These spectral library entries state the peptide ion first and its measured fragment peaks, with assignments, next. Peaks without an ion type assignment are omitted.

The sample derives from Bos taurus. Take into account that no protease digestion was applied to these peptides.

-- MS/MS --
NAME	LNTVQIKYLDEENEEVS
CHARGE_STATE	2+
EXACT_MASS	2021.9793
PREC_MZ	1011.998
# m/z	相対強度	帰属
1818.867	32	b15
1800.861	13	b15-H2O
1689.813	100	b14
1672.811	18	b14-NH3
1661.826	12	a14
1595.738	12	y13
1446.744	30	b12
1354.595	13	y11
1317.694	20	b11
1188.659	19	b10
1073.622	31	b9
960.548	19	b8
780.892	5	b13++
771.888	5	b13-H2O++
723.869	5	b12++
669.391	19	b6
652.368	5	b6-NH3
651.382	4	b6-H2O
641.399	4	a6
556.306	10	b5
538.295	5	b5-H2O
502.174	4	internal EENE
472.205	6	internal NEEV
428.249	9	b4
410.239	13	b4-H2O
373.135	21	internal EEN
358.159	7	internal LDE
355.124	5	internal EEN-H2O
334.160	4	y3
329.180	25	b3
311.170	8	b3-H2O
244.092	13	internal EN
229.118	4	internal LD
228.134	17	b2
226.081	3	internal EN-H2O
216.097	3	internal NT
211.107	3	b2-NH3
205.118	7	y2
201.122	4	internal TV
183.112	5	internal TV-H2O
106.049	4	y1
P(correct): 99%

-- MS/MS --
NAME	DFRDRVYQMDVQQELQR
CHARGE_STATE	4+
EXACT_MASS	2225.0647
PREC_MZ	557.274
# m/z	相対強度	帰属
1810.808	5	b14
1793.786	2	b14-NH3
1681.768	7	b13
1664.743	3	b13-NH3
1653.772	1	a13
1553.712	32	b12
1525.717	3	a12
1425.654	49	b11
1326.586	100	b10
1211.559	14	b9
1194.529	1	b9-NH3
1183.559	1	a9
1080.519	14	b8
801.419	3	y6
784.392	6	y6-NH3
783.407	2	y6-H2O
673.361	20	y5
656.334	5	y5-NH3
655.350	3	y5-H2O
545.303	13	y4
416.260	9	y3
303.176	4	y2
286.150	1	y2-NH3
175.119	2	y1
101.071	3	imm(Q)
P(correct): 99%